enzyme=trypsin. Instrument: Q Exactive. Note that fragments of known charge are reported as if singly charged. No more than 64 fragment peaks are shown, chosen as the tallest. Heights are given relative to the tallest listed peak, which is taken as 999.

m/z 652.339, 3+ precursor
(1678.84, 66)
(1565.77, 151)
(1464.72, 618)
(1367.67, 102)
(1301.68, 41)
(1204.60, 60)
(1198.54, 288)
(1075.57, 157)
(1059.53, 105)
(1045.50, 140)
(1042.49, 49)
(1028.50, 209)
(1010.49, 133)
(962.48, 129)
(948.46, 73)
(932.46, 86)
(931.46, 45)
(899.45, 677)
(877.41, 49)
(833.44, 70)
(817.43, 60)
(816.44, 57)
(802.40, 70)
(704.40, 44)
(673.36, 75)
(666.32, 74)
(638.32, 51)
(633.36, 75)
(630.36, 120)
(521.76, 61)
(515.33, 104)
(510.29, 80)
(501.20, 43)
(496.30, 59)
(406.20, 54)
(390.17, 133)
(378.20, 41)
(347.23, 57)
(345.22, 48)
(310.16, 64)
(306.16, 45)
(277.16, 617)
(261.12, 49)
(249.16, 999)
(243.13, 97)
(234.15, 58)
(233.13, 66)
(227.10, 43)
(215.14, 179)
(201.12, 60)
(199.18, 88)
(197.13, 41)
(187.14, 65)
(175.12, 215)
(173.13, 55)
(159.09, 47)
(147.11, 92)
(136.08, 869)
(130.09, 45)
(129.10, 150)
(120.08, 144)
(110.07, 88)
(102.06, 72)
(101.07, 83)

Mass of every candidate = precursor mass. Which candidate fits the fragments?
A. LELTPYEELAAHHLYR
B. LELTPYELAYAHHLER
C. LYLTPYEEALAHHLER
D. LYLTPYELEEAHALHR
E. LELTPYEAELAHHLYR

Option: D; peptide: LYLTPYELEEAHALHR.

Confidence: firm, 99%
Annotation: 249.16 [a(2)] | 136.08 [Y immonium] | 1464.72 [y(12)] | 277.16 [b(2)] | 175.12 [y(1)] | 215.14 [int(LT)] | 1075.57 [y(9)] | 1565.77 [y(13)] | 390.17 [int(PYE)] | 962.48 [y(8)] | 1367.67 [y(11)] | 243.13 [int(EL)] | 110.07 [H immonium] | 633.36 [y(5)] | 102.06 [E immonium] | 833.44 [y(7)] | 1678.84 [y(14)] | 233.13 [int(PY-CO)] | 187.14 [int(LT-CO)] | 1204.60 [y(10)] | 496.30 [y(4)] | 406.20 [int(YEL)] | 261.12 [int(PY)] | 704.40 [y(6)] | 378.20 [int(YLT)] | 197.13 [int(LT-H2O)]